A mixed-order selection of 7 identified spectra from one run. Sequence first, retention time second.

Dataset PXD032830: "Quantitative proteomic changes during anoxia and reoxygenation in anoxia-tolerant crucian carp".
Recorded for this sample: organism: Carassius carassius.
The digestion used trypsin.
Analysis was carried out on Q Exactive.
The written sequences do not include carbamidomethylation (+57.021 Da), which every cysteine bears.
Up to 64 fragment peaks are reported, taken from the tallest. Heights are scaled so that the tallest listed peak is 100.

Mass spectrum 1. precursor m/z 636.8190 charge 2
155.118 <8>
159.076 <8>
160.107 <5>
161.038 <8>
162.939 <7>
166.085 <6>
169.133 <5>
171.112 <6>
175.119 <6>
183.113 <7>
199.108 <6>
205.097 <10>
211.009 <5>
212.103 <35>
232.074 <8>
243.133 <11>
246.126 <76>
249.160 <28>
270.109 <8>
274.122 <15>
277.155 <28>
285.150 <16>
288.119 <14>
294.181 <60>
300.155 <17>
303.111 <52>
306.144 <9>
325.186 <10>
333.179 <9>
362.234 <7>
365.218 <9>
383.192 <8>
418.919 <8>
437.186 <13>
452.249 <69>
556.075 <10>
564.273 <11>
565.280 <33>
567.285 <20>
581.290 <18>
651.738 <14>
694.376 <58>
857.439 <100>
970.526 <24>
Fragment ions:
294.181,y2 +FK
365.218,y3 +A
452.249,y4 +S
581.290,y5 +E
694.376,y6 +L
857.439,y7 +Y
970.526,y8 +L
303.111,b3 +AAC
277.155,y2-NH3
159.076,int. SA
232.074,int. AC
243.133,int. LE
246.126,int. CL-CO
270.109,int. ESA-H2O
274.122,int. CL
288.119,int. ESA
306.144,int. SAF
437.186,int. CLY
Sequence: AACLYLESAFK - 99%
Elution time: 81.8 minutes

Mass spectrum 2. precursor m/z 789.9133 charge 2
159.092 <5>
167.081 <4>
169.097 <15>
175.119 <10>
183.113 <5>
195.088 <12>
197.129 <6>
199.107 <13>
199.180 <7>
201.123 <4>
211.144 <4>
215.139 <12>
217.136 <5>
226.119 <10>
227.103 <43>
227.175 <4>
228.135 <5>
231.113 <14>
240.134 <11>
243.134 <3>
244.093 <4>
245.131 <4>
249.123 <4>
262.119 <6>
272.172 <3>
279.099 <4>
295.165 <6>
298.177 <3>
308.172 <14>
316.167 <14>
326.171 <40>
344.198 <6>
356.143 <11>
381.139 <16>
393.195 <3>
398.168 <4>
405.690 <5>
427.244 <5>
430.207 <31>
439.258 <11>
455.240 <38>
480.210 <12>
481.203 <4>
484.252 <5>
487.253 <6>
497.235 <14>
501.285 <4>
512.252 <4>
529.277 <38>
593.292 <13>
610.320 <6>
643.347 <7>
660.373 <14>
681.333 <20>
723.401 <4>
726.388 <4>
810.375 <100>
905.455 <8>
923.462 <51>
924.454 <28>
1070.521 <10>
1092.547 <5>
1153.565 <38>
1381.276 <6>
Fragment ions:
295.165,y2 +LY
195.088,b2 +HG
308.172,b3 +I
455.240,b4 +F
681.333,b6 +PE
810.375,b7 +E
405.690,b7^2
923.462,b8 +L
1070.521,b9 +F
905.455,b8-H2O
1153.565,b10-H2O
427.244,a4
356.143,int. PEE
487.253,int. IFPE
Sequence: HGIFPEELFTLLY - 99%
Elution time: 164.7 minutes

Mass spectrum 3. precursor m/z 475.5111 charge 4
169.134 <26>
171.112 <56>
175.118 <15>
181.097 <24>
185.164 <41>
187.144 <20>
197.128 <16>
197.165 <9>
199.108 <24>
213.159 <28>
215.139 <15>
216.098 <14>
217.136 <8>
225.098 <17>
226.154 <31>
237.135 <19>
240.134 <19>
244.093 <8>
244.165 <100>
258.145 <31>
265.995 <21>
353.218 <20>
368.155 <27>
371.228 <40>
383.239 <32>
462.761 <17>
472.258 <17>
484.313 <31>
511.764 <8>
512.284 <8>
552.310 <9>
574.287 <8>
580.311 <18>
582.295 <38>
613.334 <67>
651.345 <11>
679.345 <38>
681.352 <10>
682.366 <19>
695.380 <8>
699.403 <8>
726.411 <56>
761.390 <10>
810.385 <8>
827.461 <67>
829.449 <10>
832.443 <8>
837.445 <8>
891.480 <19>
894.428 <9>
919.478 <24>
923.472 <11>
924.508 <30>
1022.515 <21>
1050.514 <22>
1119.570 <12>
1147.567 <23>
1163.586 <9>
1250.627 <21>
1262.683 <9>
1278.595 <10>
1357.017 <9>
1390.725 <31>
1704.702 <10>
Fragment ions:
383.239,y3 +HVK
512.284,y4 +E
613.334,y5 +T
726.411,y6 +L
827.461,y7 +T
924.508,y8 +P
462.761,y8^2
258.145,b2 +KE
371.228,b3 +L
484.313,b4 +L
699.403,b6 +TN
240.134,b2-H2O
353.218,b3-H2O
368.155,int. TEH
679.345,int. PTLTEH
Sequence: KELLTNEFPTLTEHVK - 99%
Elution time: 63.6 minutes

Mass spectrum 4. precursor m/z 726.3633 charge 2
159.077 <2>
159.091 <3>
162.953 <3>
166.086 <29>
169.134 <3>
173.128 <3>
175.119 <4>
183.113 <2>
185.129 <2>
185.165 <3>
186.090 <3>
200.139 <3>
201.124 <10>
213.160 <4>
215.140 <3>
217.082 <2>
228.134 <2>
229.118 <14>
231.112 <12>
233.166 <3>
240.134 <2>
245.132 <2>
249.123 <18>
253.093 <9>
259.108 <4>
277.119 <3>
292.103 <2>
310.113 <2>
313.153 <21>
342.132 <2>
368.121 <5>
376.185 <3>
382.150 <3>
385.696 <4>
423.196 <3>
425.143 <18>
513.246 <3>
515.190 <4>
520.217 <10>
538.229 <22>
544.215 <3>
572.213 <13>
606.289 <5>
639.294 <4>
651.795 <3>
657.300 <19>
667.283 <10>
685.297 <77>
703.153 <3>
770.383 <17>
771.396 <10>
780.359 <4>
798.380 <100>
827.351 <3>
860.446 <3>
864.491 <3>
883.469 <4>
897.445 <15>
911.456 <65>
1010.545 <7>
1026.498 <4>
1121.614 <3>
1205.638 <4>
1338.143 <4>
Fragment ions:
166.086,y1 +F
313.153,y2 +F
423.196,b4
538.229,b5 +D
685.297,b6 +F
798.380,b7 +I
911.456,b8 +L
1010.545,b9 +V
520.217,b5-H2O
667.283,b6-H2O
780.359,b7-H2O
657.300,a6
770.383,a7
883.469,a8
185.165,int. LV-CO
201.124,int. VE-CO
213.160,int. LV
229.118,int. VE
249.123,int. EF-CO
253.093,int. DH
259.108,int. EF-H2O
277.119,int. EF
310.113,int. GDH
368.121,int. DHD
376.185,int. DFI
425.143,int. GDHD
513.246,int. HDFI
515.190,int. DHDF
Sequence: IGDHDFILVEFF - 99%
Elution time: 162.8 minutes

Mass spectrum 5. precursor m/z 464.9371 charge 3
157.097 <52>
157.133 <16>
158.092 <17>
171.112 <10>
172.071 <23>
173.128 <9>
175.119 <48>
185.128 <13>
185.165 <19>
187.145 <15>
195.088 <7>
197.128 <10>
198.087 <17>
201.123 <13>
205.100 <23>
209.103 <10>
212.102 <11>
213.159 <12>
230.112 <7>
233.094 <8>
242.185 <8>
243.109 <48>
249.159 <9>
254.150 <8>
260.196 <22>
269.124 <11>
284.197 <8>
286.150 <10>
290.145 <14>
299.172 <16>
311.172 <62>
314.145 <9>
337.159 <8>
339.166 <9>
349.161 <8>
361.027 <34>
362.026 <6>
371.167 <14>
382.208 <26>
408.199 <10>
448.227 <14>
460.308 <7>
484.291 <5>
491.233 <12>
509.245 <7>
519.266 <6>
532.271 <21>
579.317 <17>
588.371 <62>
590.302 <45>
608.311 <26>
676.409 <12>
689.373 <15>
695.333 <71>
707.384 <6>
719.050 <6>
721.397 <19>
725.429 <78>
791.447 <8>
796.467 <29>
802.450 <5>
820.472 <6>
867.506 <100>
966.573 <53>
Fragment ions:
260.196,y2 +LK
460.308,y4 +TV
588.371,y6 +GA
725.429,y7 +H
796.467,y8 +A
867.506,y9 +A
966.573,y10 +V
243.109,b3 +AGN
314.145,b4 +A
242.185,y2-H2O
286.150,a4
212.102,int. GAT-H2O
230.112,int. GAT
284.197,int. ALV
299.172,int. NAL
337.159,int. AAHG
Sequence: AGNALVAAHGATVLK - 99%
Elution time: 29.3 minutes

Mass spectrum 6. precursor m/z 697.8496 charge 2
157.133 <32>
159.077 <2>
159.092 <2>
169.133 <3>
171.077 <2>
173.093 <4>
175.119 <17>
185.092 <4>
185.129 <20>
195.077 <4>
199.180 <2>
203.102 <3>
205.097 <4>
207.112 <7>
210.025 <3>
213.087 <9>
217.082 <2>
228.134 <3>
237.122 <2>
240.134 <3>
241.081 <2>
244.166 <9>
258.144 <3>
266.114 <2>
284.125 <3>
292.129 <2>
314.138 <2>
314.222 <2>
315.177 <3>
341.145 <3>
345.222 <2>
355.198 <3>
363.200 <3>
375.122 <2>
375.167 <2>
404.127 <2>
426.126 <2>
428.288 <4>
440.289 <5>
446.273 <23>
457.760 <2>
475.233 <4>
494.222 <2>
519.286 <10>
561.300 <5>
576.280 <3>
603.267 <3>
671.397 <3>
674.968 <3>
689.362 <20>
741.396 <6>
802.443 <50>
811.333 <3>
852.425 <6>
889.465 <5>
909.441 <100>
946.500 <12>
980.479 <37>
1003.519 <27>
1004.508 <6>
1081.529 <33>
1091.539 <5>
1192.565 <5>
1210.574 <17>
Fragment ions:
175.119,y1 +R
345.222,y3 +VA
446.273,y4 +T
561.300,y5 +D
689.362,y6 +Q
852.425,y7 +Y
909.441,y8 +G
980.479,y9 +A
1081.529,y10 +T
1210.574,y11 +E
185.129,b2 +AI
1192.565,y11-H2O
157.133,a2
173.093,int. TA
217.082,int. DT
292.129,int. YQ
Sequence: AIETAGYQDTVAR - 99%
Elution time: 32.9 minutes

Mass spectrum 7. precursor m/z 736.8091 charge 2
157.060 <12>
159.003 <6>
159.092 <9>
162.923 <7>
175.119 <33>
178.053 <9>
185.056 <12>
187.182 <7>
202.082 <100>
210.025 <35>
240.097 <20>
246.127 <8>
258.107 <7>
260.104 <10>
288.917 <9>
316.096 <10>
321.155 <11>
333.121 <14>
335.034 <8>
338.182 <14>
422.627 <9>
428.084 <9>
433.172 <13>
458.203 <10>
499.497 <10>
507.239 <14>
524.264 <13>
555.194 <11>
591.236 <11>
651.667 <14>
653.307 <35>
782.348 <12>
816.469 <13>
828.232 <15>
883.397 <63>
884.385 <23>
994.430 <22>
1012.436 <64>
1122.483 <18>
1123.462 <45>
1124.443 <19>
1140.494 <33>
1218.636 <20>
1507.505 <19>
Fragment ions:
175.119,y1 +R
338.182,y2 +Y
524.264,y3 +W
653.307,y4 +E
782.348,y5 +E
883.397,y6 +T
1012.436,y7 +E
1140.494,y8 +Q
202.082,b2 +SN
333.121,b3 +M
321.155,y2-NH3
507.239,y3-NH3
994.430,y7-H2O
1122.483,y8-H2O
1123.462,y8-NH3
185.056,b2-NH3
316.096,b3-NH3
240.097,int. QE-H2O
258.107,int. QE
260.104,int. MQ
159.092,Imm-W
Sequence: SNMQETEEWYR - 99%
Elution time: 49.8 minutes